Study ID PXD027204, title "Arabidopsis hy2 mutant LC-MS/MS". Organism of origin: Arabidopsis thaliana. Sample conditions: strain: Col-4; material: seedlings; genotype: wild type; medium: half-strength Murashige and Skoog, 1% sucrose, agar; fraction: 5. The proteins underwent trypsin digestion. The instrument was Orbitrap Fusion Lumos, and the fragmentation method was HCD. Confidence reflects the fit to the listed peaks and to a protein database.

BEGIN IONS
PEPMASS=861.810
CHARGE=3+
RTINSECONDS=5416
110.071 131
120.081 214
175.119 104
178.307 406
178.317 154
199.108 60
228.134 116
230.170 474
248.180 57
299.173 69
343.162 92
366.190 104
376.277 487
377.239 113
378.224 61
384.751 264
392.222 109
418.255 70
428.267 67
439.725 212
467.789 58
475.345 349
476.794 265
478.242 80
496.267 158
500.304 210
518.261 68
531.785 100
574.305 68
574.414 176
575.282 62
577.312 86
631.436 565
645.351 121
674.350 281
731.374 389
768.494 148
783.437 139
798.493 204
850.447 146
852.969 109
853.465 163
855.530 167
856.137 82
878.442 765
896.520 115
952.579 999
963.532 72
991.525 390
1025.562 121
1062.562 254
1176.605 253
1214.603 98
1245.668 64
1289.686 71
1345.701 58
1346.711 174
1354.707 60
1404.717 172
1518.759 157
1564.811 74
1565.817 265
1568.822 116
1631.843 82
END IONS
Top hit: [TMT6plex]-GAC[Carbamidomethyl]GVGFIANLDNIPSHGVVK[TMT6plex]
Match confidence: confident, 99%
Mods: a TMT 6/10/11-plex tag on the N-terminus, carbamidomethylation on C3 and a TMT 6/10/11-plex tag on K21 | Calculated mass: 2582.4045 Da | Explained intensity: 68% | Bonds covered: 18 of 20 | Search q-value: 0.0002 | Precursor neutral mass: 2582.408 Da | Order not shown by the fragments: G1-C3
Interpreted peaks: y7 (952.579), b7 (878.442), y4 (631.436), y1 (376.277), intact tag (230.170), b8 (991.525), b6 (731.374), y2 (475.345), b5 (674.350), y7++ (476.794), y5++ (384.751), b9 (1062.562), b10 (1176.605), imm F (120.081), y3 (574.414), b12 (1404.717), y6 (855.530), b13 (1518.759), y5 (768.494), a7 (850.447), imm H (110.071), int NL (228.134), int NLD (343.162), int PSHGVV (577.312), precursor-NH3+++ (856.137), b14 (1631.843), int PSHGV (478.242), a8 (963.532), b11 (1289.686), int IAN (299.173), b3 (518.261), y6++ (428.267), b4 (575.282), y7-H2O++ (467.789)